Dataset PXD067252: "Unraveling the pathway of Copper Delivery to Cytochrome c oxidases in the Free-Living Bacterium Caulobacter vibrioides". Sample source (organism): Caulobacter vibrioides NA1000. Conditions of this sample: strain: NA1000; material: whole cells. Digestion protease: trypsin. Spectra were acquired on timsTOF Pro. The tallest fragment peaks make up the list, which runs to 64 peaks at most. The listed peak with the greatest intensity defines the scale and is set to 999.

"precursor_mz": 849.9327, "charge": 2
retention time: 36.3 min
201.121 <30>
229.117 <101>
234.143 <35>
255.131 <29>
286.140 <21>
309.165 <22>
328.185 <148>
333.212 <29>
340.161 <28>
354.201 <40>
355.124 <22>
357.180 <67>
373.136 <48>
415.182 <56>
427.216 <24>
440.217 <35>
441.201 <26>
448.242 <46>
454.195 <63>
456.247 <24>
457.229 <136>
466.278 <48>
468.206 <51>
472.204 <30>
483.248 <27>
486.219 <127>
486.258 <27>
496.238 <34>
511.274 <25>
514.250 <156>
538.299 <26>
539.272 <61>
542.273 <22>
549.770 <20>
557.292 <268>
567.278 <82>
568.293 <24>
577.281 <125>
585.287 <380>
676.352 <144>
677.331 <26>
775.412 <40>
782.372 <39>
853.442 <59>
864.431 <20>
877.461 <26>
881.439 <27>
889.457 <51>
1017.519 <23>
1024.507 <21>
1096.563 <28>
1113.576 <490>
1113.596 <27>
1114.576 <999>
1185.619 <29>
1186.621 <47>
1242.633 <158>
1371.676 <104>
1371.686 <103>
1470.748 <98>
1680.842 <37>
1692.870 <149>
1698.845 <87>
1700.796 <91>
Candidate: DLVEGAPQNVVEN(deam)VSK (99%)
Chemical formula: C72H119N19O28 | Bond coverage: 13 of 15 | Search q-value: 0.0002 | Protein: Large ribosomal subunit protein bL12 (rplL, B8GZW2) | Protein positions: 92-107 | Taxon: Caulobacter vibrioides | Residues whose order the peaks leave open: D1-L2, S15-K16
What each peak is: y2 234.14, y3 333.21, y4 448.24, y5 577.28, y6 676.35, y7 775.41, y8 889.46, y9 1017.52, y10 1114.58, y11 1185.62, y12 1242.63, y13 1371.68, y14 1470.75, b2 229.12, b3 328.19, b4 457.23, b5 514.25, b6 585.29, y10-H2O 1096.56, y13-H2O++ 677.33, b5-H2O 496.24, b6-H2O 567.28, a2 201.12, a5 486.26, a6 557.29, p 1698.85, internal VEG 286.14, internal PQN 340.16, internal PQNVV 538.30